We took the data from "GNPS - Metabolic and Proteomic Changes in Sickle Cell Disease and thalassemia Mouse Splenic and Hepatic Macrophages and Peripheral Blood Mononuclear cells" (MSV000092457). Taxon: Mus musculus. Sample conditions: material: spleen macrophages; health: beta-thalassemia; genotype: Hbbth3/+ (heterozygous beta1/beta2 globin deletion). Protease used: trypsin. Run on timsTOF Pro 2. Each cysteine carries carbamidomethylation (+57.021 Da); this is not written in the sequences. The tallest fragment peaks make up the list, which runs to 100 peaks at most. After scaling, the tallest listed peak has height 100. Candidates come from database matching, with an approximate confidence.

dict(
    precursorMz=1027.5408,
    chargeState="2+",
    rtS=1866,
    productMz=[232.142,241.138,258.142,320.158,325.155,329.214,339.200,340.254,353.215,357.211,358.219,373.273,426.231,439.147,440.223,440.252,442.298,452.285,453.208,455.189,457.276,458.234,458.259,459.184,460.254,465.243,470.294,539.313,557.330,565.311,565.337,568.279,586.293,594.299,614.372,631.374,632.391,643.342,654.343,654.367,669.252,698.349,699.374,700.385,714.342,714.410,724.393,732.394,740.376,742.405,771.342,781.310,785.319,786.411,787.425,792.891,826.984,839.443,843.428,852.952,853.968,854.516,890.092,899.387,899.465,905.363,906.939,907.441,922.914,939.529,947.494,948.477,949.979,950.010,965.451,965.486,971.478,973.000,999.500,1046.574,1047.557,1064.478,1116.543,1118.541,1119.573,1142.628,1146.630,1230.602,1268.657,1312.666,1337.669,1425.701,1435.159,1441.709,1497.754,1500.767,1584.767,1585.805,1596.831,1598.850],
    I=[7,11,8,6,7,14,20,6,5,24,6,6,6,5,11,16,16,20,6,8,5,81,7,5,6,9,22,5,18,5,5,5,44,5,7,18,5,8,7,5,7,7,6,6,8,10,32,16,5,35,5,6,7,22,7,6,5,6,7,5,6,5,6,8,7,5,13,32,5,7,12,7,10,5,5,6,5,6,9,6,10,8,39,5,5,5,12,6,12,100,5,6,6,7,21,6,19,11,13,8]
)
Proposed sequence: GVTVLSGQPVCGLSLQPEGR (confidence 99%)
Elemental formula: C87H148N26O29S | Monoisotopic mass: 2053.0626 Da | Mass error: +2.2 ppm | Precursor neutral mass: 2053.067 Da | Order not shown by the fragments: G1-T3, G7-Q8, P9-V10, C11-L13, P17-E18, G19-R20
Fragment matches: y2 = 232.142 | y4 = 458.234 | y5 = 586.293 | y6 = 699.374 | y7 = 786.411 | y10 = 1116.543 | y12 = 1312.666 | y14 = 1497.754 | y15 = 1584.767 | y15++ = 792.891 | b3 = 258.142 | b4 = 357.211 | b5 = 470.294 | b6 = 557.330 | b8 = 742.405 | b13 = 1268.657 | b16 = 1596.831 | y4-H2O = 440.223 | y5-H2O = 568.279 | y14-H2O++ = 740.376 | b4-H2O = 339.200 | b5-H2O = 452.285 | b6-H2O = 539.313 | b8-H2O = 724.393 | b14-H2O = 1337.669 | a5 = 442.298 | a8 = 714.410 | int. SLQP = 426.231